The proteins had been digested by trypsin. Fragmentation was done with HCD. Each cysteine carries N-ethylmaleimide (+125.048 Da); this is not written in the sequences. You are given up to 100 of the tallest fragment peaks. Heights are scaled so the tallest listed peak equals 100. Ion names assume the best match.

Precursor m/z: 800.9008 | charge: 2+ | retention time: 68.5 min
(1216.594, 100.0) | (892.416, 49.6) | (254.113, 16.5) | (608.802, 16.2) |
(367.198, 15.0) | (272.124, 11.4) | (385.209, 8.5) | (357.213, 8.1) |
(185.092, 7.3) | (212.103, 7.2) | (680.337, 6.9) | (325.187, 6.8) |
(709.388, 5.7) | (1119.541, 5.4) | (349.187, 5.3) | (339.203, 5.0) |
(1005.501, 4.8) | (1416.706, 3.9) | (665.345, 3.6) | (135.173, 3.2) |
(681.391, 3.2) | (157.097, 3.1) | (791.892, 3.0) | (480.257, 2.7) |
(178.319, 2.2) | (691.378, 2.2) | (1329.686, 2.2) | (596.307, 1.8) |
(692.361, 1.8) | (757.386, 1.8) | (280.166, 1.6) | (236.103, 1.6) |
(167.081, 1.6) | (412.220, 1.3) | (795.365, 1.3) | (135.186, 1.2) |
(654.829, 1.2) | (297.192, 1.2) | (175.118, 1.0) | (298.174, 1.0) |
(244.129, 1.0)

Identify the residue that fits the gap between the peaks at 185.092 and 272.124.
Subtraction gives 87.032, which matches the residue mass of serine (S) (87.032).

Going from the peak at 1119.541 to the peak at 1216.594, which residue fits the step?
The interval measures 97.053 and matches proline (P), residue mass 97.053.

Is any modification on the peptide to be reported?
Modifications to report: none.

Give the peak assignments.
1216.594 is y11, 892.416 is y8, 254.113 is b3-H2O, 608.802 is y11²⁺, 367.198 is b4-H2O, 272.124 is b3, 385.209 is b4, 357.213 is a4, 185.092 is b2, 212.103 is int. PN, 680.337 is y6, 325.187 is int. LPN, 709.388 is b7, 1119.541 is y10, 1005.501 is y9, 1416.706 is y13, 665.345 is y12²⁺, 681.391 is a7, 157.097 is a2, 791.892 is prec-H2O²⁺, 480.257 is y4, 691.378 is b7-H2O, 1329.686 is y12, 596.307 is b6, 692.361 is b7-NH3, 757.386 is y14²⁺, 280.166 is int. PSL-H2O, 167.081 is b2-H2O, 412.220 is int. SLPN, 795.365 is y7, 175.118 is y1, 298.174 is int. PSL, 244.129 is a3

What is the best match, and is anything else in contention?
SPSLPNIPDAESFAR
Estimated confidence: 99%